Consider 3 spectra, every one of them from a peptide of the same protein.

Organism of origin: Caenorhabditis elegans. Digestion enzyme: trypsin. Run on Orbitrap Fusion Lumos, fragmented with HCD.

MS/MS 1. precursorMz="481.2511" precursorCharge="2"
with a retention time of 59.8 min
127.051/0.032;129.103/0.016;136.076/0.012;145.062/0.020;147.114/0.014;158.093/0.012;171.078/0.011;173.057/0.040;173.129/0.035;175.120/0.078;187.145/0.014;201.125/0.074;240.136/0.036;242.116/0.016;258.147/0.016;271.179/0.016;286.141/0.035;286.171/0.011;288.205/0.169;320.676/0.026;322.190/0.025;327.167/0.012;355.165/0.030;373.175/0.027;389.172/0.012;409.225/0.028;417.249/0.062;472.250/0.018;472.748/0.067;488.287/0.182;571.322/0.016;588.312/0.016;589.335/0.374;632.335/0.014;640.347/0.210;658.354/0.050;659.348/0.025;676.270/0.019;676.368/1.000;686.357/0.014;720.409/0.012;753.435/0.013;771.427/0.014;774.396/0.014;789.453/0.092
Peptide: GDISTAELR
Est. probability: 0.99
Fragment annotation: a2 = 145.062 | y1-NH3 = 158.093 | b2 = 173.057 | IS-CO internal = 173.129 | y1 = 175.120 | IS internal = 201.125 | a3 = 258.147 | y2-NH3 = 271.179 | b3 = 286.141 | y2 = 288.205 | b4-H2O = 355.165 | b4 = 373.175 | STAE internal = 389.172 | y3 = 417.249 | parent-H2O^2+ = 472.250 | y4 = 488.287 | y5-H2O = 571.322 | y5 = 589.335 | y6-H2O = 658.354 | y6 = 676.368 | y7 = 789.453

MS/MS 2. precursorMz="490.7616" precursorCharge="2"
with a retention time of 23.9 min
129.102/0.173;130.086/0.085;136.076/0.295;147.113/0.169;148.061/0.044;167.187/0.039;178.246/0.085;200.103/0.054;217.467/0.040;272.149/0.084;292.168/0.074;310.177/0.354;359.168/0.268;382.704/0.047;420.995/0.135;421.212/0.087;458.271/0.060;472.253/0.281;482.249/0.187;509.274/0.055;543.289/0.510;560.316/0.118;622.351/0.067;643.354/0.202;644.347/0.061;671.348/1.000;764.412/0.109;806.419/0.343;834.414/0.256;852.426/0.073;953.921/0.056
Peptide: RSDIAQYK
Est. probability: 0.99
Fragment annotation: y1-H2O = 129.102 | y1-NH3 = 130.086 | imm. Y = 136.076 | y1 = 147.113 | AQ internal = 200.103 | b5^2+ = 272.149 | y2-H2O = 292.168 | y2 = 310.177 | b3 = 359.168 | y3-NH3 = 421.212 | b4 = 472.253 | parent-NH3^2+ = 482.249 | y4 = 509.274 | b5 = 543.289 | y5 = 622.351 | a6 = 643.354 | b6 = 671.348 | a7 = 806.419 | b7 = 834.414

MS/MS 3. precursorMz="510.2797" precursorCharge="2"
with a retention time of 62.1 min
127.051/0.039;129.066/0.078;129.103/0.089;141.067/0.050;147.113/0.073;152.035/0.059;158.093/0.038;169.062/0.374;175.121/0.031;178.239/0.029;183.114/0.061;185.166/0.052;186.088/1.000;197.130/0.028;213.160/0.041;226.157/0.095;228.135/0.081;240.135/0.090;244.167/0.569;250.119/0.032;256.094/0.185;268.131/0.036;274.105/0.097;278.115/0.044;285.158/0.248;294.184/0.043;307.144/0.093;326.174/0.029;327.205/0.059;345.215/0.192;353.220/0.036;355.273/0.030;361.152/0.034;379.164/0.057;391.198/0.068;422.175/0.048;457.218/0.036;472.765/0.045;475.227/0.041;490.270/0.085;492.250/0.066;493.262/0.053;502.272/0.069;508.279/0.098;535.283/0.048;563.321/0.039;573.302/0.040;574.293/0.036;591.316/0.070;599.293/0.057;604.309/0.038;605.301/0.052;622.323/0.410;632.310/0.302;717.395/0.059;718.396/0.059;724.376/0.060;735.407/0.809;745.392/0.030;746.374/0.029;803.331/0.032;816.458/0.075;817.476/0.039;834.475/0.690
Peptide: GQVLNYTPK
Est. probability: 0.99
Fragment annotation: y1-H2O = 129.103 | y1 = 147.113 | a2 = 158.093 | b2-NH3 = 169.062 | VL-CO internal = 185.166 | b2 = 186.088 | VL internal = 213.160 | y2-H2O = 226.157 | QV internal = 228.135 | y2 = 244.167 | NY-CO internal = 250.119 | b3-NH3 = 268.131 | NY internal = 278.115 | b3 = 285.158 | y3-H2O = 327.205 | y3 = 345.215 | NYT-H2O internal = 361.152 | NYT internal = 379.164 | LNY internal = 391.198 | y8-H2O^2+ = 472.765 | y4-H2O = 490.270 | LNYT internal = 492.250 | y4 = 508.279 | y5-H2O = 604.309 | y5-NH3 = 605.301 | y5 = 622.323 | y6-H2O = 717.395 | y6 = 735.407 | y7-H2O = 816.458 | y7 = 834.475

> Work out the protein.
Succinate dehydrogenase [ubiquinone] flavoprotein subunit, mitochondrial (sdha-1, Q09508).

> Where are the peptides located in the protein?
RSDIAQYK (30-37), GQVLNYTPK (400-408), GDISTAELR (486-494).

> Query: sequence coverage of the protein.
4%, that is 26 of 646 residues.